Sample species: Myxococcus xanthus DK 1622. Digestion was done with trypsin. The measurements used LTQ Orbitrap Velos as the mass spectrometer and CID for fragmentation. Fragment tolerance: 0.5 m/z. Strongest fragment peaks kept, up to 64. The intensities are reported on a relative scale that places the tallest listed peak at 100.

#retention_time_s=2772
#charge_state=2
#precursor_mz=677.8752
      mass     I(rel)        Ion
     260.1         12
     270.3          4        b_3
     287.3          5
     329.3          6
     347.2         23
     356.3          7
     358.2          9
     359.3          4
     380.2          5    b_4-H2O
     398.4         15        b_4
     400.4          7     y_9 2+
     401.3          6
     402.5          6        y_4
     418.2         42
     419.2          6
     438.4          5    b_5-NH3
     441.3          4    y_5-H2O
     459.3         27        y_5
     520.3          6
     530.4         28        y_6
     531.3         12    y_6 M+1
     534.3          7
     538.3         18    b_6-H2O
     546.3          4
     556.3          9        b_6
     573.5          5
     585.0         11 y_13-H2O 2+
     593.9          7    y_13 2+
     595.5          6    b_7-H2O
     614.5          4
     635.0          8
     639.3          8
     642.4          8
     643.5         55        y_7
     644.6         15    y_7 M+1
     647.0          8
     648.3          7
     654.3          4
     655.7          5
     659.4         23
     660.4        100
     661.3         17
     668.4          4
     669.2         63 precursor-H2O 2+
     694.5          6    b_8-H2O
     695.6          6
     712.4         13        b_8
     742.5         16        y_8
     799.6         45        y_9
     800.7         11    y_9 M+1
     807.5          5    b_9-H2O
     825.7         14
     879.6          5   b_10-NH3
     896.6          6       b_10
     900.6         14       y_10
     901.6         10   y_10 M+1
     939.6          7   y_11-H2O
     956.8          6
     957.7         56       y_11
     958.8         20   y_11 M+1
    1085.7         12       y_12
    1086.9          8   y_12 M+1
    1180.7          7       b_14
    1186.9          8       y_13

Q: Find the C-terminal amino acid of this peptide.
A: R, arginine.

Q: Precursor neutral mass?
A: (m/z − 1.00728) × 2 = 1353.736 Da.

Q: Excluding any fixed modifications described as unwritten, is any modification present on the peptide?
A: No, none to report.

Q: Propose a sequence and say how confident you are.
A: PATQGTGVIAGGAVR (99%)

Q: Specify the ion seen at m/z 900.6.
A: m/z 900.6 represents y_10, namely the last 10 residues (TGVIAGGAVR), charge 1+.

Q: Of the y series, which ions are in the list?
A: y4, y5, y6, y7, y8, y9, y10, y11, y12 and y13.